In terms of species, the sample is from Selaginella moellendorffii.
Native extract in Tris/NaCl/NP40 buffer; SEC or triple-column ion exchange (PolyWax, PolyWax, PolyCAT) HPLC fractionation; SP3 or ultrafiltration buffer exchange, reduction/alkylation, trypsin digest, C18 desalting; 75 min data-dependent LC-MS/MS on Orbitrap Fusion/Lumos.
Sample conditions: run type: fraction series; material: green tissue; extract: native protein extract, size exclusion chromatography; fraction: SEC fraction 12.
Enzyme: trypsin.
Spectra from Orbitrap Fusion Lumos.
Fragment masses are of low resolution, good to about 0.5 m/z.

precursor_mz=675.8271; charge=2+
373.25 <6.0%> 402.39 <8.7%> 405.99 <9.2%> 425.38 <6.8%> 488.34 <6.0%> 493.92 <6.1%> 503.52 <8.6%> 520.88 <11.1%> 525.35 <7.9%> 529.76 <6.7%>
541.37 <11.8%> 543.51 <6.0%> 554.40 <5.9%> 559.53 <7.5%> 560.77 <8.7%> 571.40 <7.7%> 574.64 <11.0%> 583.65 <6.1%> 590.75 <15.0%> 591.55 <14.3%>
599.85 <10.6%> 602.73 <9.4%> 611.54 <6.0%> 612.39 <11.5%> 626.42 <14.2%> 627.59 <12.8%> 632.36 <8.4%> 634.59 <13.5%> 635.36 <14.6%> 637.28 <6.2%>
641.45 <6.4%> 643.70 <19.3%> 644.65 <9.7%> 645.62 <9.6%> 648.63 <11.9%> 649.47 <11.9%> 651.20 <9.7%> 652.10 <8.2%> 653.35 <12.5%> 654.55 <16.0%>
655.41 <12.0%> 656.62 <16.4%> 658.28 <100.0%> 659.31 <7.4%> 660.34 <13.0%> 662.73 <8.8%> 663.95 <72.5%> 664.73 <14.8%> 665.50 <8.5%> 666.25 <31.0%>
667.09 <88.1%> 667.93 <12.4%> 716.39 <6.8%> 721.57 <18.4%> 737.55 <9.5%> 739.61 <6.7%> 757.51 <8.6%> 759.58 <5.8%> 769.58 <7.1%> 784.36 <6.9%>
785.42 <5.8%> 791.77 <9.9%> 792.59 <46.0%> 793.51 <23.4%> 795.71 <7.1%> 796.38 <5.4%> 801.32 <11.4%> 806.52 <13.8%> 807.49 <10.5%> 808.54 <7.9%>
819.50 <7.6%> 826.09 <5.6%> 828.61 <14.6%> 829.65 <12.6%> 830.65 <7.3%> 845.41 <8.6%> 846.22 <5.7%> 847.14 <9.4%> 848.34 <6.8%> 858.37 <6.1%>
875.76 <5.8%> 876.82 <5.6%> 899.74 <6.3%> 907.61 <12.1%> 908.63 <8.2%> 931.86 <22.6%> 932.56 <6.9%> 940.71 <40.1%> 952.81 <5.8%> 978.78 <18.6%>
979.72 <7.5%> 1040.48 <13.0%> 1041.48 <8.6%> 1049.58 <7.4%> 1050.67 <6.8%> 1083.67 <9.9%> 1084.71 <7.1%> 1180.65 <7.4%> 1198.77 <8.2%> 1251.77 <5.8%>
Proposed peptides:
  ETAAWAM[+15.9949]ATINR, probability 99%
Elemental formula: C57H91N17O19S
Monoisotopic mass: 1349.6398 Da
Error: -0.1 ppm
Intensity explained: 22%
Stretches of unproven order: T2-A3, I10-R12
Fragment annotation:
373.25,b4
402.39,y3
503.52,y4
541.37,b5-H2O
559.53,b5
574.64,y5
611.54,y11 2+
612.39,b6-H2O
667.09,prec-H2O 2+
721.57,y6
759.58,b7-H2O
792.59,y7
793.51,y7 iso1
978.78,y8
979.72,y8 iso1
1049.58,y9